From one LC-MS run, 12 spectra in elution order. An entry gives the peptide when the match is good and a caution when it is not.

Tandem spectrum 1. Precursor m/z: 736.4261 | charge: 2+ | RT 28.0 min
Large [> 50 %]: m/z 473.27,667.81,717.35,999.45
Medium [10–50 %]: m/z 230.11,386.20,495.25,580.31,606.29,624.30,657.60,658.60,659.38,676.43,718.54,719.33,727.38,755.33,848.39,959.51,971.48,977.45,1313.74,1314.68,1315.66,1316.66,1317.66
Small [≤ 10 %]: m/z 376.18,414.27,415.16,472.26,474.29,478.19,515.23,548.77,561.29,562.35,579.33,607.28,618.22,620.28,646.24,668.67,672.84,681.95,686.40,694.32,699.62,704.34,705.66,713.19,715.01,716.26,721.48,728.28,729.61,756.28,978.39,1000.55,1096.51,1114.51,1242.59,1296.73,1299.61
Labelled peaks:
376.18 → y1 +K[TMT6plex]
473.27 → y2 +P
620.28 → y3 +F
717.35 → y4 +P
848.39 → y5 +M
977.45 → y6 +E
667.81 → y7 2+ +K[TMT6plex]
495.25 → b2 +HK[TMT6plex]
624.30 → b3 +E
755.33 → b4 +M
999.45 → b6 +PF
1096.51 → b7 +P
548.77 → b7 2+
959.51 → y6-H2O
1316.66 → y7-H2O
1317.66 → y7-NH3
478.19 → b2-NH3
606.29 → b3-H2O
971.48 → a6
474.29 → y2 isotope
718.54 → y4 isotope
756.28 → b4 isotope
978.39 → y6 isotope
1000.55 → b6 isotope
Proposed sequence: HK[TMT6plex]EMPFPK[TMT6plex] (very strong, 99%)
Modified residues: a TMT 6/10/11-plex tag on K2 and a TMT 6/10/11-plex tag on K8
Matched intensity: 65%
Protein's organism: Bos taurus
Observed mass: 1470.838 Da

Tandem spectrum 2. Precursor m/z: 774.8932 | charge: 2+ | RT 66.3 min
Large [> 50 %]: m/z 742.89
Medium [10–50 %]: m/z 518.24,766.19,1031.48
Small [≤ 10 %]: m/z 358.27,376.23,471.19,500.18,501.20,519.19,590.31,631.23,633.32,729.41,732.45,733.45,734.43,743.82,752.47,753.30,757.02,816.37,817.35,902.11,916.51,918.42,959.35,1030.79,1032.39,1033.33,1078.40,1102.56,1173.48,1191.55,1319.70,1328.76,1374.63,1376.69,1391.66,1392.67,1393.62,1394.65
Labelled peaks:
518.24 → y5
732.45 → y7 +VD
918.42 → y8 +W
1078.40 → y9 +C[Carbamidomethyl]
1191.55 → y10 +L
358.27 → b1 +[TMT6plex]-Q
471.19 → b2 +L
631.23 → b3 +C[Carbamidomethyl]
817.35 → b4 +W
916.51 → b5 +V
1031.48 → b6 +D
1102.56 → b7 +A
1374.63 → b10 +GTN
500.18 → y5-H2O
1173.48 → y10-H2O
766.19 → parent-H2O 2+
519.19 → y5 isotope
1032.39 → b6 isotope
Proposed sequence: [TMT6plex]-QLC[Carbamidomethyl]WVDAGTNR (very strong, 99%)
Modified residues: a TMT 6/10/11-plex tag on the N-terminus and carbamidomethylation on C3
Matched intensity: 48%
Protein's organism: Homo sapiens
Observed mass: 1547.772 Da

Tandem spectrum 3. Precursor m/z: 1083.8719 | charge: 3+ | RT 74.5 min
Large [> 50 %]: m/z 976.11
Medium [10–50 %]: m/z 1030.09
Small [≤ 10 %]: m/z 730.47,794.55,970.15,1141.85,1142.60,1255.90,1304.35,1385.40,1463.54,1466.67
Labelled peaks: no ion series assigned
Proposed sequence: [TMT6plex]-GLPGPPGAPGPQGFQGPP[Oxidation]GEPGEPGASGPMGPR (very weak, 10%); alternatively [TMT6plex]-GLPGPPGAPGPQGFQGPPGEPGEP[Oxidation]GASGPMGPR (very weak, 10%); alternatively [TMT6plex]-GLPGPPGAPGPQGFQGPPGEP[Oxidation]GEPGASGPMGPR (very weak, 10%)
The peaks do not settle the modification site.
Observed mass: 3248.594 Da

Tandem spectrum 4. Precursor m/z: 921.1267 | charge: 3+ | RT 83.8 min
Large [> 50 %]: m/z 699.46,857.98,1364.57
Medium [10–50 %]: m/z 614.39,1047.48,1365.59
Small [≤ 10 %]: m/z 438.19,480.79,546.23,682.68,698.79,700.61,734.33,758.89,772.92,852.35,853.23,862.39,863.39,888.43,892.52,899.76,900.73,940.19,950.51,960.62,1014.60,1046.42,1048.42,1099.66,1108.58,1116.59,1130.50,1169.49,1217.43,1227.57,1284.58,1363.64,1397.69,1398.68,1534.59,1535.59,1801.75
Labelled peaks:
546.23 → y3 +P[Oxidation]GK[TMT6plex]
960.62 → y7
480.79 → y7 2+
1227.57 → y10 +PP[Oxidation]G
614.39 → y10 2+
1284.58 → y11 +G
1397.69 → y12 +P[Oxidation]
699.46 → y12 2+
857.98 → y15 2+ +P[Oxidation]GF
950.51 → y17 2+ +GQ
734.33 → b5
862.39 → b6 +Q
1047.48 → b8 +GQ
1364.57 → b11 +P[Oxidation]GF
1534.59 → b13 +P[Oxidation]G
1801.75 → b16 +PP[Oxidation]G
1108.58 → b20 2+
1048.42 → b8 isotope
1365.59 → b11 isotope
1398.68 → y12 isotope
1535.59 → b13 isotope
Proposed sequence: [TMT6plex]-GDQGFQGQP[Oxidation]GFP[Oxidation]GPP[Oxidation]GPP[Oxidation]GFP[Oxidation]GK[TMT6plex] (moderate, 70%)
Observed mass: 2760.358 Da

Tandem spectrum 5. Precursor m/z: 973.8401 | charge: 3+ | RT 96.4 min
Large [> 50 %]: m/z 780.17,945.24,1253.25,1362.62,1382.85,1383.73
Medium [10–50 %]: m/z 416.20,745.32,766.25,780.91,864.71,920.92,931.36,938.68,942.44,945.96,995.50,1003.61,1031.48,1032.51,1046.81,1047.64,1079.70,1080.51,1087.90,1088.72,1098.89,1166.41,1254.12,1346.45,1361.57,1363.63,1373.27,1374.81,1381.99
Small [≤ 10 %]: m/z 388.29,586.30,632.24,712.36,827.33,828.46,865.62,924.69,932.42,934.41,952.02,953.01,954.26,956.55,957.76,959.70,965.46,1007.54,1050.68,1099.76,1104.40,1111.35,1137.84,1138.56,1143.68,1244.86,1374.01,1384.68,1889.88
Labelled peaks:
745.32 → y7
931.36 → y9 +GE
1361.57 → y13
945.24 → y16 2+ +P[Oxidation]GK[TMT6plex]
1046.81 → y18 2+ +GF
1111.35 → y19 2+ +Q
416.20 → b2 +[TMT6plex]-GE
586.30 → b4 +P[Oxidation]G
827.33 → b6 +LQ
1031.48 → b8 +GF
780.17 → b11 2+ +P[Oxidation]GK[TMT6plex]
864.71 → b13 2+ +P[Oxidation]G
938.68 → b14 2+ +F
995.50 → b15 2+ +L
1087.90 → b17 2+ +GE
1137.84 → b18 2+ +V
1166.41 → b19 2+ +G
1373.27 → b23 2+
388.29 → a2
Proposed sequence: [TMT6plex]-GEP[Oxidation]GLQGFP[Oxidation]GK[TMT6plex]P[Oxidation]GFLGEVGPP[Oxidation]GM[Oxidation]R (weak, 40%); alternatively [TMT6plex]-GEP[Oxidation]GLQGFP[Oxidation]GK[TMT6plex]P[Oxidation]GFLGEVGP[Oxidation]P[Oxidation]GMR (very weak, 30%)
The peaks do not settle the modification site.
Observed mass: 2918.498 Da

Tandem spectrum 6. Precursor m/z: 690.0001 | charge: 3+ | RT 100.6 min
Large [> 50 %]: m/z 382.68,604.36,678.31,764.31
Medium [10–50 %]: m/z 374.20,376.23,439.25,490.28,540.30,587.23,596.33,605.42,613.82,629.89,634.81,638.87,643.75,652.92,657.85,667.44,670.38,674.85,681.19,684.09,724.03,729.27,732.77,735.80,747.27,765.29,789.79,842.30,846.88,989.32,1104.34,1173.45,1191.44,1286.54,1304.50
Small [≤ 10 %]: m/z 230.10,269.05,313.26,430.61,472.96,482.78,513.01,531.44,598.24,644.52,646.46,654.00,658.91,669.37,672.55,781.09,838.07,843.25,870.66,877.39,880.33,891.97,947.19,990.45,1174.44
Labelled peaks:
376.23 → y1 +K[TMT6plex]
490.28 → y2 +N
604.36 → y3 +N
764.31 → y4 +C[Carbamidomethyl]
382.68 → y4 2+
877.39 → y5 +I
439.25 → y5 2+
482.78 → y6 2+ +S
540.30 → y7 2+ +D
613.82 → y8 2+ +F
670.38 → y9 2+ +L
735.80 → y10 2+ +M
646.46 → y14 3+
269.05 → b2 +MH
598.24 → b5 +ESL
729.27 → b6 +M
842.30 → b7 +L
989.32 → b8 +F
1104.34 → b9 +D
1191.44 → b10 +S
596.33 → b10 2+
1304.50 → b11 +I
652.92 → b11 2+
732.77 → b12 2+ +C[Carbamidomethyl]
789.79 → b13 2+ +N
846.88 → b14 2+ +N
747.27 → y4-NH3
531.44 → y7-H2O 2+
1173.45 → b10-H2O
1286.54 → b11-H2O
643.75 → b11-H2O 2+
724.03 → b12-H2O 2+
587.23 → b10-H2O 2+ or y3-NH3
684.09 → parent-H2O 3+
765.29 → y4 isotope
843.25 → b7 isotope
990.45 → b8 isotope
1174.44 → b10-H2O isotope
Proposed sequence: MHESLMLFDSIC[Carbamidomethyl]NNK[TMT6plex] (very strong, 99%)
Modified residues: carbamidomethylation on C12 and a TMT 6/10/11-plex tag on K15
Matched intensity: 74%
Protein's organism: Homo sapiens
Observed mass: 2066.978 Da

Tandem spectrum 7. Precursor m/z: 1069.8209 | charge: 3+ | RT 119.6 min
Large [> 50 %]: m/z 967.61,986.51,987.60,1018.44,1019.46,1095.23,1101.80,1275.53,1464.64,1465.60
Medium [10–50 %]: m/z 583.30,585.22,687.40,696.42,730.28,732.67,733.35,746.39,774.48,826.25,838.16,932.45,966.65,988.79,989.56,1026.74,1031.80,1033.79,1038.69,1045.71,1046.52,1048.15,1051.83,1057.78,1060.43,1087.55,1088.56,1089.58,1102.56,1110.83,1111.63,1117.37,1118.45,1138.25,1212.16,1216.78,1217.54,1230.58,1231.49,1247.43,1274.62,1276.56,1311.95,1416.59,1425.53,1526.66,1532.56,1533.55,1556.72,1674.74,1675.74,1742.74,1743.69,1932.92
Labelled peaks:
585.22 → y4
932.45 → y7 +FAE
1117.37 → y9 +AN
1230.58 → y10 +L
1464.64 → y12 +PH
732.67 → y12 2+
1674.74 → y14 +PL
838.16 → y14 2+
966.65 → y16 2+ +PC[Carbamidomethyl]
1095.23 → y18 2+ +PC[Carbamidomethyl]
1425.53 → y23 2+
583.30 → b4
687.40 → b10 2+
1743.69 → b13 +C[Carbamidomethyl]PL
1212.16 → b19 2+
1247.43 → b20 2+ +A
1311.95 → b21 2+ +E
1416.59 → y23-H2O 2+
730.28 → b5 or y18 3+
1118.45 → y9 isotope
1231.49 → y10 isotope
1465.60 → y12 isotope
1675.74 → y14 isotope
Proposed sequence: [TMT6plex]-GAPQFC[Carbamidomethyl]Q[Deamidated]PC[Carbamidomethyl]PC[Carbamidomethyl]PLPHLANFAESC[Carbamidomethyl]YR (strong, 85%); alternatively [TMT6plex]-GAPQFC[Carbamidomethyl]QPC[Carbamidomethyl]PC[Carbamidomethyl]PLPHLAN[Deamidated]FAESC[Carbamidomethyl]YR (very weak, 5%)
The peaks do not settle the modification site.
Modified residues: a TMT 6/10/11-plex tag on the N-terminus, carbamidomethylation on C6, deamidation on Q7, carbamidomethylation on C9, carbamidomethylation on C11 and carbamidomethylation on C23
Matched intensity: 38%
Protein's organism: Homo sapiens
Observed mass: 3206.441 Da

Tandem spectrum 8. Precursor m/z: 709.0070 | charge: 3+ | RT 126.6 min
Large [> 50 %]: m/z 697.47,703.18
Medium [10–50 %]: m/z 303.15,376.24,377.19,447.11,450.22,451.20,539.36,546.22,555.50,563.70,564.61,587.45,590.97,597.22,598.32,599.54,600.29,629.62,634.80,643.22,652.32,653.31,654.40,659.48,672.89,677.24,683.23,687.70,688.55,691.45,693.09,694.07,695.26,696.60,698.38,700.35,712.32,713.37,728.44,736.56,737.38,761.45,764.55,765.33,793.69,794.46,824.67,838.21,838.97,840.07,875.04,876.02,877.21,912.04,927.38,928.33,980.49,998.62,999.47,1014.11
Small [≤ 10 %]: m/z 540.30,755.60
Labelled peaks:
303.15 → y2 +QR
450.22 → y3 +F
597.22 → y4 +F
712.32 → y5 +D
927.38 → y7 +SQ
652.32 → b3 +[TMT6plex]-FFQ
563.70 → b7 2+
599.54 → b8 2+ +A
764.55 → b11 2+ +SQD
451.20 → y3 isotope
Proposed sequence: [TMT6plex]-FFQPTEM[Oxidation]ASQDFFQR as its M+1 isotope (strong, 85%)
Modified residues: a TMT 6/10/11-plex tag on the N-terminus and oxidation on M7
Matched intensity: 17%
Protein's organism: Homo sapiens
Observed mass: 2123.999 Da (M+1 peak)

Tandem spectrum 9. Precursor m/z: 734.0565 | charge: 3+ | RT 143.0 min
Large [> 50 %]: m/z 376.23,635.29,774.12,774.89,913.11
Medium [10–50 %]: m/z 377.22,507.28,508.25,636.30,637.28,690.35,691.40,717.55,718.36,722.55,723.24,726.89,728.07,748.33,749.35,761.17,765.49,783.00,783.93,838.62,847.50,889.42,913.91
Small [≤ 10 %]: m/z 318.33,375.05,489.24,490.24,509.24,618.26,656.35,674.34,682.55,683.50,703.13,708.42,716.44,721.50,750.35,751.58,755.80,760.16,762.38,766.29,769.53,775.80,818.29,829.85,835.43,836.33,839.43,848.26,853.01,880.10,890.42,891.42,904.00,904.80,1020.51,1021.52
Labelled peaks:
376.23 → y1 +K[TMT6plex]
507.28 → y2 +M
635.29 → y3 +Q
748.33 → y4 +I
835.43 → y5 +S
656.35 → y9 2+
755.80 → y11 2+ +AQ
690.35 → b4
889.42 → b6 +AQ
1020.51 → b7 +M
683.50 → b10 2+ +DDN[Deamidated]
726.89 → b11 2+ +S
847.50 → b13 2+ +IQ
913.11 → b14 2+ +M
489.24 → y2-H2O
618.26 → y3-NH3
377.22 → y1 isotope
508.25 → y2 isotope
636.30 → y3 isotope
890.42 → b6 isotope
Proposed sequence: [TMT6plex]-IFTVAQMDDN[Deamidated]SIQMK[TMT6plex] (weak, 60%); alternatively [TMT6plex]-IFTVAQ[Deamidated]MDDNSIQMK[TMT6plex] (very weak, 15%); alternatively [TMT6plex]-IFTVAQMDDNSIQ[Deamidated]MK[TMT6plex] (very weak, 5%)
The peaks do not settle the modification site.
Observed mass: 2199.148 Da

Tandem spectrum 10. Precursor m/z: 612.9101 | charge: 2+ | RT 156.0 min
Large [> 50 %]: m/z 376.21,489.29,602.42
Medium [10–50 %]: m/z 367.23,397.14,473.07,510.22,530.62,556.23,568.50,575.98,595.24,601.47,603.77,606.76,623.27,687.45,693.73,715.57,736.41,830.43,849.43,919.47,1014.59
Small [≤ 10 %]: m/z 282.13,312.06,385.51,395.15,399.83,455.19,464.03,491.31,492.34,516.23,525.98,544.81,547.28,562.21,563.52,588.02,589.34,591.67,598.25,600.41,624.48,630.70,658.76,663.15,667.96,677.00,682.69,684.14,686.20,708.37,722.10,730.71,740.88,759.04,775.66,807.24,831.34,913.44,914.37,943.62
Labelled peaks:
376.21 → y1 +K[TMT6plex]
489.29 → y2 +I
602.42 → y3 +L
715.57 → y4 +L
830.43 → y5 +D
943.62 → y6 +L
1014.59 → y7 +A
556.23 → y8 2+ +P
282.13 → b3 +IPA
395.15 → b4 +L
510.22 → b5 +D
623.27 → b6 +L
736.41 → b7 +L
849.43 → b8 +I
547.28 → y8-H2O 2+
367.23 → a4
708.37 → a7
603.77 → parent-H2O 2+
831.34 → y5 isotope
Proposed sequence: IPALDLLIK[TMT6plex] (very strong, 99%)
Modified residues: a TMT 6/10/11-plex tag on K9
Matched intensity: 62%
Protein's organism: Homo sapiens
Observed mass: 1223.806 Da

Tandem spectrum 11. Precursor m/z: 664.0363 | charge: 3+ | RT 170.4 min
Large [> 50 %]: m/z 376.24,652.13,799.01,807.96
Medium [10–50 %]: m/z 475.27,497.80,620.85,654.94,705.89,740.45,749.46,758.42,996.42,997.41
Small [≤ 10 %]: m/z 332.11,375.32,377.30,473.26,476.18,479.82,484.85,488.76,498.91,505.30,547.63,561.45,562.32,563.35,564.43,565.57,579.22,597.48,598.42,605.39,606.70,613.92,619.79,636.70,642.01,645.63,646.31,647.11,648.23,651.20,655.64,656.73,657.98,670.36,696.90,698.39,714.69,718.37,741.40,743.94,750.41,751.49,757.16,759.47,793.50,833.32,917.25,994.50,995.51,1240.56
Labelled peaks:
376.24 → y1 +K[TMT6plex]
475.27 → y2 +V
562.32 → y3 +S
750.41 → y5 +ST
994.50 → y7 +PF
497.80 → y7 2+
579.22 → y8 2+ +Y
636.70 → y9 2+ +N[Deamidated]
605.39 → b3 +[TMT6plex]-DFL
718.37 → b4 +L
833.32 → b5 +N[Deamidated]
996.42 → b6 +Y
1240.56 → b8 +PF
620.85 → b8 2+
714.69 → b10 2+ +ST
758.42 → b11 2+ +S
807.96 → b12 2+ +V
646.31 → y4-NH3
705.89 → b10-H2O 2+
749.46 → b11-H2O 2+
799.01 → b12-H2O 2+
377.30 → y1 isotope
476.18 → y2 isotope
563.35 → y3 isotope
647.11 → y4-NH3 isotope
751.49 → y5 isotope
995.51 → y7 isotope
997.41 → b6 isotope
Proposed sequence: [TMT6plex]-DFLLN[Deamidated]YPFSTSVK[TMT6plex] (very strong, 99%)
Modified residues: a TMT 6/10/11-plex tag on the N-terminus, deamidation on N5 and a TMT 6/10/11-plex tag on K13
Matched intensity: 64%
Protein's organism: Homo sapiens
Observed mass: 1989.087 Da

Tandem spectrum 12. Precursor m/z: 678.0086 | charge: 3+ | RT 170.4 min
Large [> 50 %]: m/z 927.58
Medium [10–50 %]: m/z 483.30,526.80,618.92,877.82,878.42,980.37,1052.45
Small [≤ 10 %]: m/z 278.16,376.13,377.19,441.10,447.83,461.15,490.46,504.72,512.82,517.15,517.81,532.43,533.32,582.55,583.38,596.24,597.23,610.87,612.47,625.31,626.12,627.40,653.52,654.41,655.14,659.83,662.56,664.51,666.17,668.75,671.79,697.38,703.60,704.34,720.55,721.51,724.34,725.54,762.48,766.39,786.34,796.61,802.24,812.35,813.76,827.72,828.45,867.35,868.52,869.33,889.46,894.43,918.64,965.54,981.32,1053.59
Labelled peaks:
278.16 → y2 +VC[Carbamidomethyl]
441.10 → y3 +Y
812.35 → y7
980.37 → y9 +PA
766.39 → b4
894.43 → b5 +Q
965.54 → b6 +A
483.30 → b6 2+
1052.45 → b7 +S
526.80 → b7 2+
877.82 → b14 2+
927.58 → b15 2+ +V
918.64 → b15-H2O 2+
981.32 → y9 isotope
1053.59 → b7 isotope
Proposed sequence: [TMT6plex]-LYIFQASPADAGQYVC[Carbamidomethyl] (very strong, 99%)
Modified residues: a TMT 6/10/11-plex tag on the N-terminus and carbamidomethylation on C16
Matched intensity: 51%
Protein's organism: Homo sapiens
Observed mass: 2031.004 Da

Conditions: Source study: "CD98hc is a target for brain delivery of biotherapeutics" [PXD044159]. The sample was sourced from Homo sapiens. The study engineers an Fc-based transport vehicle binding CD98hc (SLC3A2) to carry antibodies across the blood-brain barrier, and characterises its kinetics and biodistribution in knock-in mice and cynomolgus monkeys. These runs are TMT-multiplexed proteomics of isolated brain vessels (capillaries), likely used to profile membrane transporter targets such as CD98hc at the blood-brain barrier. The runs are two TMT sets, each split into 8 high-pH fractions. Protease: trypsin. How were the spectra acquired? On Orbitrap Fusion, using CID. Low-resolution MS/MS; allow 0.5 m/z on fragment masses.